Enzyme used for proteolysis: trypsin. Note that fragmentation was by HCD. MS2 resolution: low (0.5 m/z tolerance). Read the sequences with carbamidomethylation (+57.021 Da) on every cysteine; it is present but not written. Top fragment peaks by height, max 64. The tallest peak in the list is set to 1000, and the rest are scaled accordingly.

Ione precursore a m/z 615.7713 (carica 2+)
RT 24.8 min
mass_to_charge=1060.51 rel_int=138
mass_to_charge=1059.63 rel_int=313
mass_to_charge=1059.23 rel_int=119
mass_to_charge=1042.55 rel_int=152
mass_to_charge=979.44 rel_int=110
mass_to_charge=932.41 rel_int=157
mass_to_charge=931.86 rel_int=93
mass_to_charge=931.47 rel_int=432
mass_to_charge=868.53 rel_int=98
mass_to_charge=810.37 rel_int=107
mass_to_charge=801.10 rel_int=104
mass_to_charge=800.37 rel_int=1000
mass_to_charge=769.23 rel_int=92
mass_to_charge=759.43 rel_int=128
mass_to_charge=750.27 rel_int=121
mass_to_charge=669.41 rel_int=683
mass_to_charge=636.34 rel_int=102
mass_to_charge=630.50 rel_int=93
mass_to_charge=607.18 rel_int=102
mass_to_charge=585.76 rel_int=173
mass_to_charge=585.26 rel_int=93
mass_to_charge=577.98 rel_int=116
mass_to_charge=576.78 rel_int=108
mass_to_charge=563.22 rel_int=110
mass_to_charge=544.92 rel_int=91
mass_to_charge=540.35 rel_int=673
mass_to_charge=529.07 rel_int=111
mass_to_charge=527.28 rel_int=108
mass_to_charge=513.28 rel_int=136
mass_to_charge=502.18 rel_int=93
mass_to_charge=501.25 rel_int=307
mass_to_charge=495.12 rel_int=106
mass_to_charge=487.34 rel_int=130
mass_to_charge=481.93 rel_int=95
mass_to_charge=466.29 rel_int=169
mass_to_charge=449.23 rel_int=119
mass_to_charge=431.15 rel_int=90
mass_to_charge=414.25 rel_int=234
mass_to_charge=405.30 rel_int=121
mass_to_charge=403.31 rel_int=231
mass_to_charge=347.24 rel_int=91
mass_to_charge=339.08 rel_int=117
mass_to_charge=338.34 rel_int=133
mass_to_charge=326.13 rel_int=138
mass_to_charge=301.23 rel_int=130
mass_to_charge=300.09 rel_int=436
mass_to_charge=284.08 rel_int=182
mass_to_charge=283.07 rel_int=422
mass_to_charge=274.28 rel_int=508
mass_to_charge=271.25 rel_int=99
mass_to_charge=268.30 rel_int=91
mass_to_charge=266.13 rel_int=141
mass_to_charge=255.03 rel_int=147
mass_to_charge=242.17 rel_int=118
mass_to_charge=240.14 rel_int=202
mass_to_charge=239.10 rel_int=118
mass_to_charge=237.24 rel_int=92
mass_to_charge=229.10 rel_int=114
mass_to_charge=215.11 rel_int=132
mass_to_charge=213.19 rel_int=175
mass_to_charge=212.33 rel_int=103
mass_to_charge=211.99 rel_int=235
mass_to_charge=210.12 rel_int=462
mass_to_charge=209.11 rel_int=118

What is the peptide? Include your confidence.
1. [Carbamyl]-QQMMEHEVR	highly likely, 85%

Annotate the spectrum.
274.28 is y2; 283.07 is b2-17; 300.09 is b2; 403.31 is y3; 414.25 is b3-17; 431.15 is b3; 466.29 is y7^2; 540.35 is y4; 669.41 is y5; 800.37 is y6; 810.37 is b6-18; 931.47 is y7; 1042.55 is y8-17; 1059.63 is y8; 1060.51 is y8 isotope

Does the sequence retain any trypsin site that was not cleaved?
Count: 0.

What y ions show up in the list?
y2, y3, y4, y5, y6, y7 and y8.

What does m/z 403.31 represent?
m/z 403.31 is y3: the last 3 residues (EVR), charge 1+.

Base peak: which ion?
The identity of the m/z 800.37 peak is y6: the last 6 residues (MEHEVR), charge 1+.